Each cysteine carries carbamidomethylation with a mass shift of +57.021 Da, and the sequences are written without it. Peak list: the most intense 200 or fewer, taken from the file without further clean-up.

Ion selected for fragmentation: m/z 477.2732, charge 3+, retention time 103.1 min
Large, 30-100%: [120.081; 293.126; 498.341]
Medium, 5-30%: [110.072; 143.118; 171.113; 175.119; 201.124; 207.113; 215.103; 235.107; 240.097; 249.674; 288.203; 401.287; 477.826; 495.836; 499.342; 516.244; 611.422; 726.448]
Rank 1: VASFEAVDLPLIR, 0.99
Mods: none
Calculated monoisotopic mass: 1428.7977 Da
Share of listed intensity explained: 78%
Cleavages seen: 7 of 12
Protein match: N-acetylneuraminate synthase (Pden_3556, A1B7Y2)
Taxon: Paracoccus denitrificans
Measured neutral mass: 1428.798 Da
Order taken from the database: V1-A2, S3-V7
Marked peaks: 120.081 (immonium F); 143.118 (a2); 171.113 (b2); 175.119 (y1); 207.113 (internal SF-CO); 215.103 (internal VD); 235.107 (internal SF); 249.674 (y4++); 288.203 (y2); 401.287 (y3); 498.341 (y4); 499.342 (y4 isotope); 516.244 (b5-H2O); 611.422 (y5); 726.448 (y6)

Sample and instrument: The sample was prepared from Paracoccus denitrificans PD1222. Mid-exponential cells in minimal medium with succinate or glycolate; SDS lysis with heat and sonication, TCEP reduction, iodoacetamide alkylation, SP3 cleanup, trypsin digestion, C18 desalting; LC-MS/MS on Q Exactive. Protein cleavage by trypsin. The instrument was Q Exactive.